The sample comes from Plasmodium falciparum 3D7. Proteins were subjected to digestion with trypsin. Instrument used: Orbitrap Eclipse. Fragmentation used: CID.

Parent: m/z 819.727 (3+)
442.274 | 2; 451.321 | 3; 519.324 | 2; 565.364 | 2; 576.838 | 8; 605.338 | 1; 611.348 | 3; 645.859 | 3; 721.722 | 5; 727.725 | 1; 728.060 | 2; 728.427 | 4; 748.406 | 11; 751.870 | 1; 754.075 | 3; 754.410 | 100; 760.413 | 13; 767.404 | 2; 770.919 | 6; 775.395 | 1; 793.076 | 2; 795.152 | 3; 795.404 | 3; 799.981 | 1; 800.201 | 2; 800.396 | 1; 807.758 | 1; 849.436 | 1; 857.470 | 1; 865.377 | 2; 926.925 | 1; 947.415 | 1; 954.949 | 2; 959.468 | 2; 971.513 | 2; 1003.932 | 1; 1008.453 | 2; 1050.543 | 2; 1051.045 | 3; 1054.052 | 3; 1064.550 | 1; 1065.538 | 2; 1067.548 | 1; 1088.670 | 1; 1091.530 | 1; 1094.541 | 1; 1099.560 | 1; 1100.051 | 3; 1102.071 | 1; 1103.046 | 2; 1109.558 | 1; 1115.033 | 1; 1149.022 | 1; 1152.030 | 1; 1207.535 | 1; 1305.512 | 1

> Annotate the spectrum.
451.321 y1 +K(tmtpro)
565.364 y2 +N
728.427 y3 +Y
857.470 y4 +E
971.513 y5 +N
1305.512 y7 +S(ph)S(ph)
926.925 y9++ +K(tmtpro)D
1008.453 y10++ +Y
442.274 b1 +(tmtpro)-H
605.338 b2 +Y
519.324 b3++ +K(tmtpro)
576.838 b4++ +D
865.377 b8++
1003.932 b10++ +YN
1207.535 y7-H3PO4
959.468 y10-H3PO4++
611.348 b5-H3PO4++
751.870 b7-H3PO4++
954.949 b10-H3PO4++

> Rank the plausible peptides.
(tmtpro)-HYK(tmtpro)DS(ph)S(ph)NEYNK(tmtpro), almost certain, 99%

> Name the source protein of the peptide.
Uncharacterized protein (PF3D7_0910200, Q8I350), residues 932 to 942.

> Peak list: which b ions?
b1, b2, b3, b4, b8 and b10.